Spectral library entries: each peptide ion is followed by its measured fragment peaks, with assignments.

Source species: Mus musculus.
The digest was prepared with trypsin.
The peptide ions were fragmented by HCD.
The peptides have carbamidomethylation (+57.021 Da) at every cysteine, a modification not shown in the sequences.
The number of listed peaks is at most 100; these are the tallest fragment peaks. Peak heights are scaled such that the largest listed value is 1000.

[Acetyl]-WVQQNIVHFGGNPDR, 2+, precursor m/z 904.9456
899.410   1000 y8;
998.480   775 y9;
895.938   569 p-H2O 2+;
762.352   538 y7;
615.283   512 y6;
282.160   407;
175.119   361 y1;
310.154   338 b2-H2O;
1225.604   321 y11;
732.856   320 y13-NH3 2+;
201.102   311 a1;
1481.725   303 y13;
818.904   259;
818.401   236;
156.081   223;
1353.667   220 y12;
1111.565   216 y10;
741.366   209 y13 2+;
387.198   206 y3;
887.432   205;
793.396   181 b6-H2O;
300.170   173 a2;
438.213   163 b3-H2O;
183.092   159;
680.314   154 b5-H2O;
809.889   148;
732.361   139 y13-H2O 2+;
811.412   137 b6;
698.324   130 b5;
790.900   125 y14 2+;
456.222   121 b3;
257.123   118 QQ internal;
1464.698   114 y13-NH3;
174.091   112;
1635.789   109;
566.277   103 b4-H2O;
371.167   99 QQN internal;
328.163   99 b2;
1008.460   92;
681.303   87 b5-NH3;
1047.536   86 b8;
558.263   84 y5;
467.223   81;
668.827   78 y12-NH3 2+;
354.139   74;
1336.638   73 y12-NH3;
910.481   71 b7;
812.403   70;
796.382   64;
677.337   63 y12 2+;
584.282   60 b4;
1580.790   59 y14;
1029.529   59 b8-H2O;
356.190   58 VQQ internal;
1227.601   57;
724.335   57;
484.258   55;
1194.605   55 b9;
455.244   54;
875.436   53;
283.166   52;
699.314   52;
508.215   49;
583.319   46;
450.209   45 y8 2+;
240.096   45;
725.292   45;
874.434   44;
302.812   44;
147.113   42;
370.171   41 y3-NH3;
882.386   41 y8-NH3;
501.242   39 y4;
875.923   39;
1030.510   39 b8-NH3;
1634.754   38;
327.179   38;
129.102   36;
613.303   35 y11 2+;
184.075   35;
228.134   35 VQ internal;
911.467   34;
243.108   34 QN internal;
1618.754   33;
266.114   32;
1001.501   32;
466.240   32;
1010.485   32;
723.848   32;
652.318   31;
499.742   31 y9 2+;
824.370   30;
1404.658   30;
841.430   30;
792.373   30;
565.303   30;
353.155   30;
225.098   29;
830.411   28;
663.290   28
Confidence in the match: strong

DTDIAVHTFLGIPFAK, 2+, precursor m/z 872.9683
462.271   1000 y4;
332.108   301 b3;
1130.636   286 y10;
516.228   276 b5;
1170.584   271 b11;
218.150   253 y2;
129.102   243 y1-H2O;
1283.665   225 b12;
147.113   198 y1;
245.129   185 PF internal;
669.372   169;
120.081   162 immonium F;
993.580   157 y9;
445.194   157 b4;
746.457   149;
314.098   145 b3-H2O;
316.165   142 PFA internal;
848.438   137;
217.134   125 PF-CO internal;
853.407   117 b8;
1113.567   117 b10;
175.119   117;
752.357   113 b7;
136.075   112;
565.823   111 y10 2+;
130.086   104 y1-NH3;
1157.642   98;
1229.699   97 y11;
201.123   97 y2-NH3;
892.539   95 y8;
914.462   88;
417.198   88 a4;
1300.735   88 y12;
632.378   88 y6;
863.945   86;
390.176   82;
365.218   81 y3;
839.478   80;
217.081   78 b2;
200.140   75 y2-H2O;
199.071   73 b2-H2O;
982.470   73 b9-H2O;
1000.487   70 b9;
615.304   70 b6;
197.129   68;
855.440   68;
651.368   68;
768.438   65;
159.092   63;
663.334   61;
641.376   60;
1158.627   60;
229.119   60 DI internal;
1255.659   59;
1265.646   57 b12-H2O;
463.214   57;
642.359   57 y12-NH3 2+;
201.088   57;
659.308   56;
745.461   54 y7;
187.144   52;
1098.602   52;
726.388   51;
557.307   51 y10-NH3 2+;
403.148   50;
475.230   49;
1234.648   49;
169.134   49;
1172.604   49;
348.190   48 y3-NH3;
338.183   47 VHT internal;
239.115   47 HT internal;
214.119   46;
300.158   45 DIA internal;
913.958   45;
185.129   44 IA internal;
762.404   43;
228.135   43;
1112.619   42 y10-H2O;
215.140   42;
556.815   41 y10-H2O 2+;
237.134   41 VH internal;
829.474   40;
488.232   39 a5;
1233.653   39;
444.263   37 y4-H2O;
258.145   37;
1169.640   37;
272.171   37;
243.136   36;
1091.517   36;
226.119   36;
334.180   35;
1099.591   35;
143.118   35;
499.270   35 HTFL internal;
1021.499   35;
835.394   35 b8-H2O;
242.150   34;
211.144   34 IP internal
Confidence in the match: very strong